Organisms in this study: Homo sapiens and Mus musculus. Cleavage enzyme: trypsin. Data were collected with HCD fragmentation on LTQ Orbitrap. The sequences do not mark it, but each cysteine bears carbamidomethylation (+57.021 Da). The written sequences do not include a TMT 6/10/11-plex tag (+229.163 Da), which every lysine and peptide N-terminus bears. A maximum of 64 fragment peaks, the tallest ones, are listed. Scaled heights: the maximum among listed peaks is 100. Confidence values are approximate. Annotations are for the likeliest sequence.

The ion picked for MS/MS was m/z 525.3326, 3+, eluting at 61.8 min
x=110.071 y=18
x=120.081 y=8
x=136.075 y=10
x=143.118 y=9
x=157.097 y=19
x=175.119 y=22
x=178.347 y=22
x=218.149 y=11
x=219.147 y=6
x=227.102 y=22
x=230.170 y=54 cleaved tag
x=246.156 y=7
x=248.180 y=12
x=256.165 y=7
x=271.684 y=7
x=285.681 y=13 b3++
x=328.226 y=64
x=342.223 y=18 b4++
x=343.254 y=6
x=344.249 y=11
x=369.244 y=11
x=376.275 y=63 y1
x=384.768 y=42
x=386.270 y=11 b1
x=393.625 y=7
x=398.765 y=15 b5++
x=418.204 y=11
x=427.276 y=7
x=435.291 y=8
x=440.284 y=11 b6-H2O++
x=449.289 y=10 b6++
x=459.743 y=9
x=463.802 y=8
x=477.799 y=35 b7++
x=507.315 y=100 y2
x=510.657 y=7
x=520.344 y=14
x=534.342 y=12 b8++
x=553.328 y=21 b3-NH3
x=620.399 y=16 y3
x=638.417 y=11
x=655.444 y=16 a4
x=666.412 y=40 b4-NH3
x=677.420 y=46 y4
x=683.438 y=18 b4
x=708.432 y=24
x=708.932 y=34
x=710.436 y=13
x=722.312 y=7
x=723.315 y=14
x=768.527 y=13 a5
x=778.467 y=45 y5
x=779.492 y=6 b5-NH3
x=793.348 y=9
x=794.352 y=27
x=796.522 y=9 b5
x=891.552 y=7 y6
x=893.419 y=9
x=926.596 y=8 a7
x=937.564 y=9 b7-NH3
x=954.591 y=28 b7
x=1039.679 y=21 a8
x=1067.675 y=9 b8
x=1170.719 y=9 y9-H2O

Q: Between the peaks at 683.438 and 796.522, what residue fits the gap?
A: For a gap of 113.084, the match is leucine or isoleucine (L/I), with residue mass 113.084.

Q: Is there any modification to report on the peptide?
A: No, nothing to report.

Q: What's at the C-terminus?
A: Lysine (K).

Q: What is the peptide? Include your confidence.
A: {"RPSLITGIMK": "99%"}

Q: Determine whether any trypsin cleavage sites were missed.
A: Count: 0.